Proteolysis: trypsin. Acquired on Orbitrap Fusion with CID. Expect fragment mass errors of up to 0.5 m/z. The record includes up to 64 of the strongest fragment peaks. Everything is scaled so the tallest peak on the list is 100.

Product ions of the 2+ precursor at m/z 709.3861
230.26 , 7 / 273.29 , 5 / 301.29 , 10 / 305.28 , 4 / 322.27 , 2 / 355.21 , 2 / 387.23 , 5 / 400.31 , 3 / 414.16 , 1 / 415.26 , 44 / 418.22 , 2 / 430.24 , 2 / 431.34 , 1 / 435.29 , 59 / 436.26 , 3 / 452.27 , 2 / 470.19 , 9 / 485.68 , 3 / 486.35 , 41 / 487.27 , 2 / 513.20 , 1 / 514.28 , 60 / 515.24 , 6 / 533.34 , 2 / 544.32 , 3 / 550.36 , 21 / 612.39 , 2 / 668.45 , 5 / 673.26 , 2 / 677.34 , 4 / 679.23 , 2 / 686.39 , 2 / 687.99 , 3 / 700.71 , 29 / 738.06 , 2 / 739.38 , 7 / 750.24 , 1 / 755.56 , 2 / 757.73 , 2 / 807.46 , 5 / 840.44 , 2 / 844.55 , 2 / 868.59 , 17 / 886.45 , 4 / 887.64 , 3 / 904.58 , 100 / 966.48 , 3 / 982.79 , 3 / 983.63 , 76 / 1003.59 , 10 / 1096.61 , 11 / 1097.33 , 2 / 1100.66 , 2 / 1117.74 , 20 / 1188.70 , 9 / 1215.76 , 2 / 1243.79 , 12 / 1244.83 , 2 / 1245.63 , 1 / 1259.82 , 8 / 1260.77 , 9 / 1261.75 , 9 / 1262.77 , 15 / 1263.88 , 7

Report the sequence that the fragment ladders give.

Converting the precursor at m/z 709.3861 (2+) to neutral mass gives 1416.758 Da.

Beginning at water plus a proton (19.018), read the y ions from the C-terminus:
y2 322.27: +303.25 = maybe F + R, or M(+15.99) + R; order not shown
y3 435.29: +113.02 = L/I
y4 550.36: +115.07 = D
y? 807.46: +257.10 = maybe A + W, or C(+57.02) + P, or E + Q, or R + T; order not shown
y? 904.58: +97.12 = P
y? 1003.59: +99.01 = V
y? 1117.74: +114.15 = N
From the last y ion to the intact peptide (MH+): 300.02 = A with the terminal +229.16

b fragments, read from the N-terminus, starting with one proton (1.007):
b1 301.29: +300.28 = A with the terminal +229.16
b2 415.26: +113.97 = N
b3 514.28: +99.02 = V
b5 668.45: +154.17 = maybe G + P; order not shown
b6 739.38: +70.93 = A
b7 868.59: +129.21 = E
b8 983.63: +115.04 = D
b9 1096.61: +112.98 = L/I
b10 1243.79: +147.18 = F
MH+ - H2O - last b ion: 155.96 = R

b 668.45 plus y 807.46 differs from the neutral mass plus two protons by 57.14 = G

Result: [TMT6plex]-ANVPGAEDLFR, 1416.756 Da (calculated). The mass differences alone cannot distinguish L from I.

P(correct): 99%
Assignments: a(1) at 273.29, b(1) at 301.29, y(2)-NH3 at 305.28, y(2) at 322.27, a(2) at 387.23, b(2) at 415.26, y(3) at 435.29, y(3) isotope at 436.26, a(3) at 486.35, b(3) at 514.28, b(3) isotope at 515.24, y(4) at 550.36, b(5) at 668.45, precursor-H2O++ at 700.71, b(6) at 739.38, y(7) at 807.46, b(7) at 868.59, y(8)-H2O at 886.45, y(8) at 904.58, b(8)-NH3 at 966.48, b(8) at 983.63, y(9) at 1003.59, b(9) at 1096.61, y(10)-NH3 at 1100.66, y(10) at 1117.74, a(10) at 1215.76, b(10) at 1243.79, b(10) isotope at 1244.83